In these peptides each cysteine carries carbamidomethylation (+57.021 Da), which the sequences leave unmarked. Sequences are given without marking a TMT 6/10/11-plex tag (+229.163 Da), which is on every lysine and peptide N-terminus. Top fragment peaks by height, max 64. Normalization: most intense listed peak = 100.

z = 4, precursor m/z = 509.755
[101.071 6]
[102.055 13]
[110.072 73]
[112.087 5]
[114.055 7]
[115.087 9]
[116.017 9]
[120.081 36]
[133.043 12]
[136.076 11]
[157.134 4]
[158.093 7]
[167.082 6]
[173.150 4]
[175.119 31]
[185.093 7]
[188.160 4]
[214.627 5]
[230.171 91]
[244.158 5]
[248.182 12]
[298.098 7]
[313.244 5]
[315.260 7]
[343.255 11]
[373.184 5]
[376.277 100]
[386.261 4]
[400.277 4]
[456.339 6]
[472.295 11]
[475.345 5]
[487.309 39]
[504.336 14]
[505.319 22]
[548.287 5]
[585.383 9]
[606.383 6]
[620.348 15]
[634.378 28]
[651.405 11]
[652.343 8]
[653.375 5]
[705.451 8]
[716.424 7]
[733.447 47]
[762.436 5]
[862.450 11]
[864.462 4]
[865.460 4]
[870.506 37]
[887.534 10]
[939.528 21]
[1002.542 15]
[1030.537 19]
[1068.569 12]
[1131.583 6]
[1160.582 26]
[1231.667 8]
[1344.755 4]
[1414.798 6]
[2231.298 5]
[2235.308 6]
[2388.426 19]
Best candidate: LGSFVHCEPCDEK
Match probability: 0.99
Modified residues: only the fixed ones
Molecular formula: C82[13C]8H140N20[15N]2O27S2
Intensity explained: 62%
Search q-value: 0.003
Measured neutral mass: 2034.991 Da
Residues the ladder does not order: E8-C10
Ions assigned: 102.055 [imm(E)], 110.072 [imm(H)], 120.081 [imm(F)], 133.043 [imm(C(cam))], 230.171 [cleaved tag], 244.158 [y2-18(2+)], 298.098 [int(HC)], 315.260 [a1], 343.255 [b1], 376.277 [y1], 400.277 [b2], 487.309 [b3], 505.319 [y2], 606.383 [a4], 620.348 [y3], 634.378 [b4], 705.451 [a5], 733.447 [b5], 870.506 [b6], 1002.542 [a7], 1030.537 [b7]

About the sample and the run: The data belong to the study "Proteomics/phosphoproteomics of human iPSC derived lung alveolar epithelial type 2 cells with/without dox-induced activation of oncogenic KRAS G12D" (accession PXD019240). Sample organism: Homo sapiens. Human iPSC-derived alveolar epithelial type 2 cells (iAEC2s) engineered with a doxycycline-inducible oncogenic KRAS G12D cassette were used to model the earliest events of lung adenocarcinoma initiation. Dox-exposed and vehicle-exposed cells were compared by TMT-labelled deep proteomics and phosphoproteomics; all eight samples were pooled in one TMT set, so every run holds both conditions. Recorded for this sample: strain: iPSC line with NKX2-1 GFP and SFTPC tdTomato reporters; material: iPSC-derived alveolar epithelial type 2 cells; genotype: doxycycline-inducible KRAS G12D in AAVS1; extract: whole proteome; tmt mix: doxycycline vs vehicle. Protein digestion was performed with trypsin. The measurements were made on Q Exactive HF-X. The software merged each recognised isotope cluster into one peak at charge 1.